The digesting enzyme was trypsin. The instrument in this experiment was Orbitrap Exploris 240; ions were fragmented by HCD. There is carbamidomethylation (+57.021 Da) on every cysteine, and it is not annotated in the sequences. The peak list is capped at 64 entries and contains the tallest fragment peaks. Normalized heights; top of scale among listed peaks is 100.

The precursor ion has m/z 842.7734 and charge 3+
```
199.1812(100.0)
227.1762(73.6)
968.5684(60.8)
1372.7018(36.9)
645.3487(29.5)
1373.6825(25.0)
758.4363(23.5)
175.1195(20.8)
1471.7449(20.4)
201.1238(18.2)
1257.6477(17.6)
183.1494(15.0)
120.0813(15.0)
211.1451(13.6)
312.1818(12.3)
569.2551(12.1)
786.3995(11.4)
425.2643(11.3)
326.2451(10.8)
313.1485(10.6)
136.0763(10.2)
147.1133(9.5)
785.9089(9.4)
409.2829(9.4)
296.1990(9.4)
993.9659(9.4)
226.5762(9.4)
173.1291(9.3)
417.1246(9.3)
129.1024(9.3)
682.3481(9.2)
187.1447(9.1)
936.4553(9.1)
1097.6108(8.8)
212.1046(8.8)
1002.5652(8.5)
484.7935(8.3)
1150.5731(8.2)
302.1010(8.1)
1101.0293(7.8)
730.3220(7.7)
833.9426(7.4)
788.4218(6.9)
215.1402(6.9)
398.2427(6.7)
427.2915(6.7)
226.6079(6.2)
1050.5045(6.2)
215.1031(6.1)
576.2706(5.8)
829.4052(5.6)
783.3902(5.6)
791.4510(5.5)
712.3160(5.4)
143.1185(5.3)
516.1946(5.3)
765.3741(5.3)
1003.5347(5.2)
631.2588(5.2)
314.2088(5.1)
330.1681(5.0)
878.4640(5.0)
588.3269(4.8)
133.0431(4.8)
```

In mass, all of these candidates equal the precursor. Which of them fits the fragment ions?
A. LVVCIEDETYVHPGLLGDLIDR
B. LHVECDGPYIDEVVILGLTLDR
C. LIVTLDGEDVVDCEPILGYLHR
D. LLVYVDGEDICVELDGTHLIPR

Best fit: C
A count of matched b and y ions gives 2 for A, 1 for B, 20 for C and 5 for D.

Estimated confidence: high, 99%
Peaks accounted for: 133.0431 = immonium C(cam); 136.0763 = immonium Y; 173.1291 = internal-VT-CO; 175.1195 = y1; 183.1494 = internal-PI-CO; 187.1447 = internal-TL-CO; 199.1812 = a2; 201.1238 = internal-VT; 211.1451 = internal-PI; 215.1031 = internal-DV; 215.1402 = internal-TL; 227.1762 = b2; 296.1990 = internal-IVT-H2O; 302.1010 = internal-DGE; 312.1818 = y2; 314.2088 = internal-IVT; 326.2451 = b3; 330.1681 = internal-TLD; 409.2829 = b4-H2O; 417.1246 = internal-DGED; 425.2643 = y3; 427.2915 = b4; 484.7935 = y8^2; 588.3269 = y4; 645.3487 = y5; 758.4363 = y6; 785.9089 = y13^2; 936.4553 = y16^2; 968.5684 = y8; 993.9659 = y17^2; 1050.5045 = y18^2; 1097.6108 = y9; 1101.0293 = y19^2; 1150.5731 = y20^2; 1257.6477 = y10; 1471.7449 = y12